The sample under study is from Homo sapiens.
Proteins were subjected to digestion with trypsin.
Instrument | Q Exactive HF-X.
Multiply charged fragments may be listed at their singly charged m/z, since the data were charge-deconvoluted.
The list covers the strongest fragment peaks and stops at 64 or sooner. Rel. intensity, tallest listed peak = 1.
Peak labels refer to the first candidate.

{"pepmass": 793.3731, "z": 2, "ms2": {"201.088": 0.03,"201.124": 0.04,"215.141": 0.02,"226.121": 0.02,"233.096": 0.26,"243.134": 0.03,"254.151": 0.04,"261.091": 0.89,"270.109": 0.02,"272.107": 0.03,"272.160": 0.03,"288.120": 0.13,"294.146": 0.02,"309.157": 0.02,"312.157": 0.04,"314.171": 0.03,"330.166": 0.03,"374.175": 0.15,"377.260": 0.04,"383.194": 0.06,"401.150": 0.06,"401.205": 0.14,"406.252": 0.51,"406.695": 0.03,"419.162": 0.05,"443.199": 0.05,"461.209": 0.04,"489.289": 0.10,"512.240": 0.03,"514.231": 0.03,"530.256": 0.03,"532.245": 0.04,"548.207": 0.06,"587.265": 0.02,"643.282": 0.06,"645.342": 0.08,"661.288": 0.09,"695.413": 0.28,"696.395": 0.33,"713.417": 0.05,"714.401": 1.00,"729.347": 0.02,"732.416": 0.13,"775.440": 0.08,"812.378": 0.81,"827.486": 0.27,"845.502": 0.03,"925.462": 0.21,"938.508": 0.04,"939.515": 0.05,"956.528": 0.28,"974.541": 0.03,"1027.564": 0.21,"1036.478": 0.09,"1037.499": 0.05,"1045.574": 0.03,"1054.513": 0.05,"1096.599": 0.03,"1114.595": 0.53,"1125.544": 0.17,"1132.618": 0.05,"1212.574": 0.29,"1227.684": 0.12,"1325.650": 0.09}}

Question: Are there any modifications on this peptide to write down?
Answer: Yes (phosphorylation on T10 and a heavy SILAC label on R13).

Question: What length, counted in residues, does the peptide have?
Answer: The peptide is 13 residues long.

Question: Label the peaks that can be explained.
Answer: 406.252 is y3, 587.265 is y4, 812.378 is y6, 406.695 is y6++, 925.462 is y7, 1054.513 is y8, 1125.544 is y9, 1212.574 is y10, 1325.650 is y11, 261.091 is b2, 374.175 is b3, 461.209 is b4, 532.245 is b5, 661.288 is b6, 489.289 is y4-H3PO4, 714.401 is y6-H3PO4, 827.486 is y7-H3PO4, 956.528 is y8-H3PO4, 1027.564 is y9-H3PO4, 1114.595 is y10-H3PO4, 1227.684 is y11-H3PO4, 443.199 is b4-H2O, 514.231 is b5-H2O, 643.282 is b6-H2O, 233.096 is a2, 201.088 is internal-AE, 201.124 is internal-IS, 215.141 is internal-EI-CO, 226.121 is internal-PQ, 243.134 is internal-EI, 254.151 is internal-ISA-H2O, 270.109 is internal-SAE-H2O, 272.160 is internal-ISA, 288.120 is internal-SAE, 312.157 is internal-EIS-H2O, 314.171 is internal-AEL, 330.166 is internal-EIS, 401.205 is internal-EISA

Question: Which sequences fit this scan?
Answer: MEISAELPQT(+79.97)PQR(+6.02)
Probability correct: 0.99
Alternative assignments: none

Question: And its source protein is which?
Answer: E3 ubiquitin-protein ligase UBR1 (UBR1, Q8IWV7), residues 12 to 24.

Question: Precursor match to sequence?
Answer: The calculated m/z equals 793.3730; accordingly, the error equals +0.1 ppm.

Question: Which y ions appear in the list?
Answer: y3, y4, y6, y7, y8, y9, y10 and y11.

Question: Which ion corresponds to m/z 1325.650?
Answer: What appears at m/z 1325.650 is y11, namely the last 11 residues (ISAELPQTPQR), charge 1+.